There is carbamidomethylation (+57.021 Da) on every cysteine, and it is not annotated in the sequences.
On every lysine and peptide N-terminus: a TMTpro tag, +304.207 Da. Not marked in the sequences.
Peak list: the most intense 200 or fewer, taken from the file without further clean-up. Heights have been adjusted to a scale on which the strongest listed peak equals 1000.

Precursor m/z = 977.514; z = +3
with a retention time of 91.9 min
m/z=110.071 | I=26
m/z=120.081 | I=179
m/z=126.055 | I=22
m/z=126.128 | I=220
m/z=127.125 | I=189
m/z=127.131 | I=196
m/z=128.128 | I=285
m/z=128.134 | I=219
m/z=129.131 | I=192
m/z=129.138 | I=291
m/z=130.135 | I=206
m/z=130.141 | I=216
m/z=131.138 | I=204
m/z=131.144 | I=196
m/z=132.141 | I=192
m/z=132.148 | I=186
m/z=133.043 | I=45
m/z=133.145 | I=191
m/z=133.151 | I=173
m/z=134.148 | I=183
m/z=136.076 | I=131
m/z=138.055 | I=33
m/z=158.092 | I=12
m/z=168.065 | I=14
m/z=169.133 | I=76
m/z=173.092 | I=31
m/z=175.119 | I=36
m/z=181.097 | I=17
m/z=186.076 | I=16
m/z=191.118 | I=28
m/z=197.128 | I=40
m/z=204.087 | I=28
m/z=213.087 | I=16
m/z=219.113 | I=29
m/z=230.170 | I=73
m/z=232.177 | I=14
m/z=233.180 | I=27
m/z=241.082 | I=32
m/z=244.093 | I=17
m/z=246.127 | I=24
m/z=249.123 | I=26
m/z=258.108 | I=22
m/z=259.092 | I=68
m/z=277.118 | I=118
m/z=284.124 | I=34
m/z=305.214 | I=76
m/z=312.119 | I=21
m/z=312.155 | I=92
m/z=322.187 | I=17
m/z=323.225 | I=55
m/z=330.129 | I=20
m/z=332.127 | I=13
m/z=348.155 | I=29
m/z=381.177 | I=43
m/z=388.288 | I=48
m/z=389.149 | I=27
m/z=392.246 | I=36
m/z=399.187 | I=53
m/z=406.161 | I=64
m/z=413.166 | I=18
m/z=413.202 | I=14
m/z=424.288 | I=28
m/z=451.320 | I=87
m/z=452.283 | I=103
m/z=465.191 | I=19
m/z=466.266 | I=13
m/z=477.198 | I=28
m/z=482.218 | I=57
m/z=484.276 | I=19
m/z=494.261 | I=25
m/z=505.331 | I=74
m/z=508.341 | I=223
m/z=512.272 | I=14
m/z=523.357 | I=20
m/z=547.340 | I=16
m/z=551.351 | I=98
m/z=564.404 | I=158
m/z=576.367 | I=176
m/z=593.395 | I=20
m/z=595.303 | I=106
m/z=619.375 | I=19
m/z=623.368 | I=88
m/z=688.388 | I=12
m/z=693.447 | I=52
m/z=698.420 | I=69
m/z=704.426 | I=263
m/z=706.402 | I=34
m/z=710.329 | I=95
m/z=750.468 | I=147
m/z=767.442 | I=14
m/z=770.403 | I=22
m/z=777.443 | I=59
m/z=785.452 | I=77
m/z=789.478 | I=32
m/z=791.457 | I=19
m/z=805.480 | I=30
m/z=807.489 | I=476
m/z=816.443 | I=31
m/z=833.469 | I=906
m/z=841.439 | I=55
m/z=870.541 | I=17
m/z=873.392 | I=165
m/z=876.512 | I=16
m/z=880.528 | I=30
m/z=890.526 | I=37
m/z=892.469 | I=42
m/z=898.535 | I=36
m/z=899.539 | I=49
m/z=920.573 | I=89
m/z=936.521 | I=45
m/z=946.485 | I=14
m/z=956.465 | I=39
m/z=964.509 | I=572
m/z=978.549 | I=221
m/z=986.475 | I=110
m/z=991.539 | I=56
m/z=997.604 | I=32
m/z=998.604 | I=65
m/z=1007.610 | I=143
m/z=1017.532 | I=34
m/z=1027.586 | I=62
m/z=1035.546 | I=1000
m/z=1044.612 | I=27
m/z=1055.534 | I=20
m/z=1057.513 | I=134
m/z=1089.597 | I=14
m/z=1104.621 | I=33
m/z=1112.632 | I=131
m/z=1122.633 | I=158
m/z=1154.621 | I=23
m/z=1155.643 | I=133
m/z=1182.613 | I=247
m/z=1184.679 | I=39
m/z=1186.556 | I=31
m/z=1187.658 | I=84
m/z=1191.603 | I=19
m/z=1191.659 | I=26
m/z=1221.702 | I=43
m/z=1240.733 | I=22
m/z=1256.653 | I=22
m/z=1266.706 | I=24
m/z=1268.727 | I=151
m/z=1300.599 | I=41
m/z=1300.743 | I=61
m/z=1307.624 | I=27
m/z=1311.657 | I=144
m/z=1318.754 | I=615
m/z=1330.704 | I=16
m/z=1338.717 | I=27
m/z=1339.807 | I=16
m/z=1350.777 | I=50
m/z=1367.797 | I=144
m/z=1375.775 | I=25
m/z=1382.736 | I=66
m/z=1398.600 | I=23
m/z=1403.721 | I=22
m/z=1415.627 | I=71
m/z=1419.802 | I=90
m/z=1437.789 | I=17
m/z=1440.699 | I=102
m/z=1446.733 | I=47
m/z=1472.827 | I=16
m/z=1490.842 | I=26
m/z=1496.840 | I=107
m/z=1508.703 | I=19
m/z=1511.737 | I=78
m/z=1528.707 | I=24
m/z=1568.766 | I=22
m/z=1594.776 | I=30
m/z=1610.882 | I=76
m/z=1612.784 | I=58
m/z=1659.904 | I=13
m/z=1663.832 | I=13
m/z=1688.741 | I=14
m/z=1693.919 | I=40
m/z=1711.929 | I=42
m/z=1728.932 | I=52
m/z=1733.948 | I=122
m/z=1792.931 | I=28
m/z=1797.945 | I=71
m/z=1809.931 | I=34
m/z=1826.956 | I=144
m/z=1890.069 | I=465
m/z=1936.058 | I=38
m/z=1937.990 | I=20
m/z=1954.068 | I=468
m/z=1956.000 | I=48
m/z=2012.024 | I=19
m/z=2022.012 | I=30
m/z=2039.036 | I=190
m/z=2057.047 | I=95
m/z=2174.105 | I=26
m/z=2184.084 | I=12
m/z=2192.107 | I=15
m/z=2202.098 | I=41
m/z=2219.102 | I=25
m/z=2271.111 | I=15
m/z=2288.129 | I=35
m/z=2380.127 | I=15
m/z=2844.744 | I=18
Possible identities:
1. SLAQEMAFEEATPVDSLGGEKI	almost certain
Formula: C116[13C]14H210N26[15N]4O43S | Share of listed intensity explained: 60% | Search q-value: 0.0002 | Precursor neutral mass: 2929.520 Da
Peak identities: b7 1035.546; b5 833.469; y10 1318.754; b6 964.509; y5 807.489; tag reporter 129.138; tag reporter 128.128; b4 704.426; b8 1182.613; tag reporter 126.128; tag reporter 128.134; tag reporter 130.141; tag reporter 130.135; tag reporter 131.138; tag reporter 127.131; tag reporter 131.144; tag reporter 132.141; tag reporter 129.131; tag reporter 133.145; tag reporter 127.125; tag reporter 132.148; tag reporter 134.148; F immonium 120.081; b3 576.367; tag reporter 133.151; y2 564.404; y8 1122.633; y4 750.468; b9 1311.657; y7 1007.610; int(FE) 277.118; b10 1440.699; int(PVD) 312.155; y11 1419.802; y6 920.573; b11 1511.737; int(PV-28) 169.133; whole tag 305.214; b2 505.331; int(EE) 259.092; int(FEE) 406.161; y10-18 1300.743; b12 1612.784; int(EATP) 399.187; y3 693.447; y9 1221.702; int(PV) 197.128; b1 392.246; b7-18 1017.532; y8-18 1104.621; int(EE-18) 241.082; y5-18 789.478; b5-17 816.443; int(AT) 173.092; b12-18 1594.776; int(AF) 219.113; int(AFE) 348.155; int(AFEE) 477.198; int(AF-28) 191.118; int(QEM) 389.149; int(FE-28) 249.123; y12 1490.842; a8 1154.621; int(QE) 258.108; int(EEA-18) 312.119; int(EEA) 330.129; int(GEK) 619.375; int(GGE) 244.093; y12-18 1472.827; int(PVDSL) 512.272; int(TPVD) 413.202; int(EMA) 332.127

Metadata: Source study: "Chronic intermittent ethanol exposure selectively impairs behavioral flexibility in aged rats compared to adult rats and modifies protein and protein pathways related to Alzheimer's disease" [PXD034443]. Source organism: Rattus norvegicus. Conditions of this sample: material: hippocampus; time: young adult (8 weeks old at start); tmt mix: ethanol gavage and water gavage rats; fraction: 17. Digestion protease: trypsin. Source instrument: Q Exactive HF.